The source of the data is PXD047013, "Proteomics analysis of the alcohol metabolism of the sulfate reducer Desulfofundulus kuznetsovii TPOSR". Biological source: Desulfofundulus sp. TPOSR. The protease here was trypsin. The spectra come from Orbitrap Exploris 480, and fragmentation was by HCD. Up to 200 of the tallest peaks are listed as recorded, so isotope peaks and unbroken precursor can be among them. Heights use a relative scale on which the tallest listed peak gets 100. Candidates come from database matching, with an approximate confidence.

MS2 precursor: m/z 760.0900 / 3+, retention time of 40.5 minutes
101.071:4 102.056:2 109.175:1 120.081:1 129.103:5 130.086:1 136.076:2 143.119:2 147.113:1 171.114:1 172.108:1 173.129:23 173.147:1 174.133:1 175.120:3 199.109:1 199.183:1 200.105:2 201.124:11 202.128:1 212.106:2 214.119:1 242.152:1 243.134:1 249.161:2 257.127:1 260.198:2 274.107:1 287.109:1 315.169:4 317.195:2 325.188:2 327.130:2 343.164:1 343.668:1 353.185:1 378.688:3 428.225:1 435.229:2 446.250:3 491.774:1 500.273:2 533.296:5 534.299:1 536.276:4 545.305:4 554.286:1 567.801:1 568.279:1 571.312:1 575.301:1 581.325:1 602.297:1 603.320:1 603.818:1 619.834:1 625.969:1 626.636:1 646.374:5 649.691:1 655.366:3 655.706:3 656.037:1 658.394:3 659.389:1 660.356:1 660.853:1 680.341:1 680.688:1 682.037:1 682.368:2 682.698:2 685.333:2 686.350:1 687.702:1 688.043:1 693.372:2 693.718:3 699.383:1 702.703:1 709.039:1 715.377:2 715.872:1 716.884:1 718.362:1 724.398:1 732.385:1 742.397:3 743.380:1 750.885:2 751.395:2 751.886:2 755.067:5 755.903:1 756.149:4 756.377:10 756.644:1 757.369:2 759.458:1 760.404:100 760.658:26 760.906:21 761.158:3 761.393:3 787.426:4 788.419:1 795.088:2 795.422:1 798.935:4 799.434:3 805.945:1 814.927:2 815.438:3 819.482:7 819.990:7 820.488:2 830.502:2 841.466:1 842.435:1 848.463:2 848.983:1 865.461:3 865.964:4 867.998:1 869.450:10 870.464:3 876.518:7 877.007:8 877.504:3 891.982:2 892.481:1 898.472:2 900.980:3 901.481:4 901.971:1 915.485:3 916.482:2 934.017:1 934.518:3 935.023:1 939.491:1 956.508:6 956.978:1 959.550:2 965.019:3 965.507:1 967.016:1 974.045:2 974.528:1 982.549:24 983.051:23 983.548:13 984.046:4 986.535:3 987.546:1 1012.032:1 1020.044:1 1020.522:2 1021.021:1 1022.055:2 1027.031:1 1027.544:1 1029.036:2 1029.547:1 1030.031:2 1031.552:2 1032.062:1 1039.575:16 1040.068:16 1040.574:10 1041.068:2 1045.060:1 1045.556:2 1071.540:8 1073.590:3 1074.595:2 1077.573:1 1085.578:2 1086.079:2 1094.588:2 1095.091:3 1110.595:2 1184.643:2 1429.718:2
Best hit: TVNPDNPVRVLNEAILSGELK, 0.99
Modifications: none; Monoisotopic mass: 2277.2329 Da; Precursor error: +6.7 ppm; Matched intensity: 34%; Backbone bonds with an ion: 12 of 20; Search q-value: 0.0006; Protein match: Carbon monoxide dehydrogenase (SAMN02745219_00981, A0A1M6DNC7); Precursor neutral mass: 2277.248 Da; Residues whose order the peaks leave open: T1-V2, P7-L11, A14-I15, S17-E19
Fragment matches:
102.056  imm. E
129.103  y1-H2O
130.086  y1-NH3
147.113  y1
173.129  a2
174.133  a2 iso1
201.124  b2
202.128  b2 iso1
260.198  y2
274.107  internal SGE
315.169  b3
327.130  internal NPD
533.296  y5
534.299  y5 iso1
646.374  y6
655.366  y18(3+)
655.706  y18(3+) iso1
656.037  y18(3+) iso2
660.356  b12(2+)
660.853  b12(2+) iso1
751.395  b14-H2O(2+)
819.482  y15(2+)
819.990  y15(2+) iso1
820.488  y15(2+) iso2
830.502  y8
867.998  y16-NH3(2+)
876.518  y16(2+)
934.017  y17(2+)
934.518  y17(2+) iso1
935.023  y17(2+) iso2
959.550  y9
974.045  y18-NH3(2+)
982.549  y18(2+)
983.051  y18(2+) iso1
983.548  y18(2+) iso2
984.046  y18(2+) iso3
1039.575  y19(2+)
1040.068  y19(2+) iso1
1040.574  y19(2+) iso2
1041.068  y19(2+) iso3
1073.590  y10
1074.595  y10 iso1
Likely also present: AREEAQAIIQQATKAGEEKAQEIVEAAR, charge 4, m/z 760.40; its peaks: y1 175.120, y3 317.195, y5 545.305, y6 658.394, b6 685.333, b8 869.450, y9 986.535, b10 1110.595